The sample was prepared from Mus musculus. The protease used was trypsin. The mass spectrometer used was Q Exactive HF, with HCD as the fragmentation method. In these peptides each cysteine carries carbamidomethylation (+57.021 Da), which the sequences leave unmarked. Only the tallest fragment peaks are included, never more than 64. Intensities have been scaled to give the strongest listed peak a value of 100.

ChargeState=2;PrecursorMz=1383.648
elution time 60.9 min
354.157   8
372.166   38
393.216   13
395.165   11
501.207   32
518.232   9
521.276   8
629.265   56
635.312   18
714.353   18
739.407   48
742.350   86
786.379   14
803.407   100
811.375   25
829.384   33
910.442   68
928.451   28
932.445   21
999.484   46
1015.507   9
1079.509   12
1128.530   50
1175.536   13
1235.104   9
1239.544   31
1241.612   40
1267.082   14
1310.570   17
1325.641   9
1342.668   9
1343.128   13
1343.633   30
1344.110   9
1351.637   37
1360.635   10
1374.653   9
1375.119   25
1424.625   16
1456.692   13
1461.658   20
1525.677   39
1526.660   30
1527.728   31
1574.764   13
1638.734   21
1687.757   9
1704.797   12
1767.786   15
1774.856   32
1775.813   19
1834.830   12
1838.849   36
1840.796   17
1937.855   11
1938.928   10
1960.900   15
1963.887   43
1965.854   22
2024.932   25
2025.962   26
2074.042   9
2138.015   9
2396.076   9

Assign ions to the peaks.
b3-H2O at 354.16; b3 at 372.17; y3 at 393.22; internal HEQ at 395.17; b4 at 501.21; y4 at 521.28; b5 at 629.27; y5 at 635.31; a6 at 714.35; y7-CH4SO at 739.41; b6 at 742.35; y7-NH3 at 786.38; y7 at 803.41; b7-H2O at 811.38; b7 at 829.38; b8-H2O at 910.44; b8 at 928.45; y8 at 932.45; b9 at 999.48; y9 at 1079.51; b10 at 1128.53; y10 at 1239.54; b11 at 1241.61; y11 at 1310.57; b12-NH3 at 1325.64; b12 at 1342.67; prec-CH4SO²⁺ at 1351.64; prec-H2O²⁺ at 1374.65; prec-NH3²⁺ at 1375.12; y12 at 1424.63; b13 at 1456.69; y13 at 1525.68; b14 at 1527.73; y14-CH4SO at 1574.76; y14 at 1638.73; b15 at 1687.76; y15 at 1767.79; b16 at 1834.83; y16 at 1838.85; b17 at 1963.89; y18 at 2024.93; y19 at 2138.02

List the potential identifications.
AYHEQLSVAEITNACFEPANQM[Oxidation]VK
Certainty: secure, 99%

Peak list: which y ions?
y3, y4, y5, y7, y8, y9, y10, y11, y12, y13, y14, y15, y16, y18 and y19.

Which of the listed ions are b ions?
b3, b4, b5, b6, b7, b8, b9, b10, b11, b12, b13, b14, b15, b16 and b17.

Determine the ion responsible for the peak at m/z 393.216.
The peak at m/z 393.216 is y3: the last 3 residues (MVK), charge 1+.

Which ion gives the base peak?
m/z 803.407 = y7; the last 7 residues (PANQMVK), charge 1+.